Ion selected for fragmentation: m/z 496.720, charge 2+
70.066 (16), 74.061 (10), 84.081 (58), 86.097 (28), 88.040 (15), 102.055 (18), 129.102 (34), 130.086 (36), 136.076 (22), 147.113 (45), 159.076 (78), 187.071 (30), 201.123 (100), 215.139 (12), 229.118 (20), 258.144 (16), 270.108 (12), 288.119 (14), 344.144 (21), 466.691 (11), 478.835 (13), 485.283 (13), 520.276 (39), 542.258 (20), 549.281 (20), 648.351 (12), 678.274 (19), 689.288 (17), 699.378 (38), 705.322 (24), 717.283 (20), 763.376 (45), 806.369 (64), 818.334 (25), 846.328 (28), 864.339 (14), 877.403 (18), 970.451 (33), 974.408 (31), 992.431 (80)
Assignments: none made
Hits: no confident match

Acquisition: Origin (species): Candidatus Nitrosocaldus cavascurensis. The study investigates the subunit composition of the archaeal ammonia monooxygenase (AMO) complex using blue-native PAGE complexome profiling of membrane protein complexes. This dataset covers the thermophilic ammonia-oxidizing archaeon Nitrosocaldus cavascurensis, grown as a bioreactor batch culture; selected gel bands from one membrane preparation were analysed by mass spectrometry. Experimental condition: material: cell membrane fraction; medium: freshwater medium with 1 mM ammonium chloride and 1 mM pyruvate; setting: bioreactor batch culture at 68 °C, pH 7.0; extract: n-dodecyl-beta-D-maltoside solubilized membrane proteins, blue-native PAGE gel bands. The sample was digested using trypsin. Mass spectrometer: Q Exactive HF. Processing: isotope clusters collapsed and converted to charge 1; other peaks left as measured.